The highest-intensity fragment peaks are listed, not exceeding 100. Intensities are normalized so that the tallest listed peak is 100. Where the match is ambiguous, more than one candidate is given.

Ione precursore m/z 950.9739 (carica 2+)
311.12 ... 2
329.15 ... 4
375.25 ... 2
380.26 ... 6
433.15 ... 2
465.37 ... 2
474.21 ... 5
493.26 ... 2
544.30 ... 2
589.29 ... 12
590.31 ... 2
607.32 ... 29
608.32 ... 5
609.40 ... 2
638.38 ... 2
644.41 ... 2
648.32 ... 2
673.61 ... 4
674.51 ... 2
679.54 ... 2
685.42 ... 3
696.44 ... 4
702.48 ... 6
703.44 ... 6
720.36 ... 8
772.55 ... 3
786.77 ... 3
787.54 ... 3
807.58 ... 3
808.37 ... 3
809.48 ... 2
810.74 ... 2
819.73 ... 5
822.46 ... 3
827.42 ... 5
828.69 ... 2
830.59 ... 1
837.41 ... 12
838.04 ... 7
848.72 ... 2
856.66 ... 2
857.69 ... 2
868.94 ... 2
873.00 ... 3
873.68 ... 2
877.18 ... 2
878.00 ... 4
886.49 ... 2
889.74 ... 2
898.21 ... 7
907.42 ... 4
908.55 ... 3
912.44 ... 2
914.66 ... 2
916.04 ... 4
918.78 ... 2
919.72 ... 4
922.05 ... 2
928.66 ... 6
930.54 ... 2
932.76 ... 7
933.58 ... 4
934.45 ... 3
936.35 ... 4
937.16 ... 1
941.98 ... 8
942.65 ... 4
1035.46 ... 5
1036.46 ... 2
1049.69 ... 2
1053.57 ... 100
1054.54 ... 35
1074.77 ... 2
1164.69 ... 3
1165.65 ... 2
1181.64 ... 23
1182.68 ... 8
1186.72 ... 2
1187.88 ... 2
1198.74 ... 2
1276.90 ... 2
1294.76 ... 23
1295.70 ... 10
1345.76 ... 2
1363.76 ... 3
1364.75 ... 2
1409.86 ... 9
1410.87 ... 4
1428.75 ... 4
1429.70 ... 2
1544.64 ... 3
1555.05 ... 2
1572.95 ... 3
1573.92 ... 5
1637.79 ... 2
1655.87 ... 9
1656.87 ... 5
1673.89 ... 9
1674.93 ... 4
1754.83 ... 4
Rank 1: [Carbamidomethyl]-VATYDLKPEMSAYEVK
Confidence: 80%
What each peak is: 375.25 -> y3 | 696.44 -> y6 | 827.42 -> y7 | 1053.57 -> y9 | 1181.64 -> y10 | 1294.76 -> y11 | 1409.86 -> y12 | 1572.95 -> y13 | 1673.89 -> y14 | 837.41 -> y14(2+) | 873.00 -> y15(2+) | 329.15 -> b3 | 607.32 -> b5 | 720.36 -> b6 | 1363.76 -> b12 | 1655.87 -> b14 | 1754.83 -> b15 | 1035.46 -> y9-H2O | 1164.69 -> y10-NH3 | 474.21 -> b4-H2O | 589.29 -> b5-H2O | 702.48 -> b6-H2O | 928.66 -> b8-NH3 | 1345.76 -> b12-H2O | 941.98 -> precursor-H2O(2+) | 608.32 -> b5 isotope | 1054.54 -> y9 isotope | 1165.65 -> y10-NH3 isotope | 1182.68 -> y10 isotope | 1295.70 -> y11 isotope | 1364.75 -> b12 isotope | 1410.87 -> y12 isotope | 1674.93 -> y14 isotope

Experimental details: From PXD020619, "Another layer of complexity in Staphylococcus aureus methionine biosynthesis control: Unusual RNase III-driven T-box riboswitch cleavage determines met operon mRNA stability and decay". organism=Staphylococcus aureus subsp. aureus str. Newman. Conditions of this sample: strain: Newman; material: cells; medium: chemically defined medium without methionine; treatment: methionine addition after methionine deprivation; dose: 10 mM methionine; time: 240 min after methionine addition; method: Orbitrap Elite, label-free. Protease used: trypsin. Acquired with CID fragmentation. The fragment scans are low resolution (about ±0.5 m/z).